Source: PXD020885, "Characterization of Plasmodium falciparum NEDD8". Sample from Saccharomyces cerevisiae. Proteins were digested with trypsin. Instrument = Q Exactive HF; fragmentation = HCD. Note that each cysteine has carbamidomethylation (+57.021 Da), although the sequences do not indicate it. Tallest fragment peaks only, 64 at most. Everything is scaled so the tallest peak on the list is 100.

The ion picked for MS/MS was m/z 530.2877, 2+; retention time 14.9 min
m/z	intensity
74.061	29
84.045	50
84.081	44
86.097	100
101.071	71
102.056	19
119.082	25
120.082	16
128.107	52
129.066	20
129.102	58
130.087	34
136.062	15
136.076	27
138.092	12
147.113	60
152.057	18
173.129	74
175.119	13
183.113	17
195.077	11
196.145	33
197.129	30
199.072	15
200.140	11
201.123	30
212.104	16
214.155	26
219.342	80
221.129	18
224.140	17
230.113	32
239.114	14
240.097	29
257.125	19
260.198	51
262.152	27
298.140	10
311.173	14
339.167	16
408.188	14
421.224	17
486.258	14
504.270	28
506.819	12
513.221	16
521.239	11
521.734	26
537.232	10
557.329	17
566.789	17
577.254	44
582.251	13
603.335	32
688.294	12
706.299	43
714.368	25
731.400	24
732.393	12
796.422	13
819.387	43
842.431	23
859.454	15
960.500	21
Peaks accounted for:
- 147.113: y1 +K
- 260.198: y2 +L
- 504.270: y4 +S(fo)E
- 603.335: y5 +V
- 731.400: y6 +Q
- 859.454: y7 +Q
- 960.500: y8 +T
- 201.123: b2 +VT
- 129.102: y1-H2O
- 130.087: y1-NH3
- 486.258: y4-H2O
- 714.368: y6-NH3
- 842.431: y7-NH3
- 421.224: y7-H2O(2+)
- 183.113: b2-H2O
- 311.173: b3-H2O
- 173.129: a2
- 74.061: Imm-T
- 84.045: Imm-E-H2O
- 84.081: Imm-K-NH3
- 86.097: Imm-L/I
- 101.071: Imm-Q
- 102.056: Imm-E
Rank 1: VTQQVS(fo)ELK
Certainty: 90%
Modifications: formylation on S6; Chemical formula: C45H78N12O17; Calculated mass: 1058.5608 Da; Precursor mass error: +0.1 ppm; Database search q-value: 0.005; Precursor neutral mass: 1058.561 Da; Stretches of unproven order: S6-E7